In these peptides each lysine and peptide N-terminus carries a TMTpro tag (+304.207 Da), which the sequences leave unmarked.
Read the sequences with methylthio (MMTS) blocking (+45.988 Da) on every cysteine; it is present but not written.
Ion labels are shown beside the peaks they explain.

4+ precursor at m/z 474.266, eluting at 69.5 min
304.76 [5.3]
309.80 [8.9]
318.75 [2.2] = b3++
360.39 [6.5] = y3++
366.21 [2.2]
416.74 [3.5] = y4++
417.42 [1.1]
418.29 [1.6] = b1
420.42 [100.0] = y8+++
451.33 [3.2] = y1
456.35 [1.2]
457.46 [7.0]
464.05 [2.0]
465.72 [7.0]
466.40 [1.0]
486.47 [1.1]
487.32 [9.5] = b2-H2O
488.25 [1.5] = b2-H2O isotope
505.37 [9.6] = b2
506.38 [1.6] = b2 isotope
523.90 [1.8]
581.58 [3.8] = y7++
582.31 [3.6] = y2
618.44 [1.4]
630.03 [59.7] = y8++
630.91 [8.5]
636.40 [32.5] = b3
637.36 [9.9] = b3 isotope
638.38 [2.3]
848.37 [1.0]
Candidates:
#1 ISMPDVDLHMK | 0.99
Modifications: only the fixed ones | Formula: C71[13C]14H142N16[15N]4O23S2 | Monoisotopic mass: 1893.0349 Da | Share of listed intensity explained: 83% | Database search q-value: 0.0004 | Protein's organism: Homo sapiens | Precursor neutral mass: 1893.035 Da

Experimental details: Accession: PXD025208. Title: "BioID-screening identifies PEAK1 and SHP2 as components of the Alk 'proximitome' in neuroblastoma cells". The analysed material came from Homo sapiens. Experimental condition: strain: neuroblastoma cell line expressing inducible ALK-BirA*; material: cells; extract: streptavidin pull-down of biotinylated proteins. The digest was prepared with trypsin. Spectra were acquired by CID fragmentation; the instrument was Orbitrap Fusion Lumos. Fragments were measured at unit resolution, so match them within 0.5 m/z.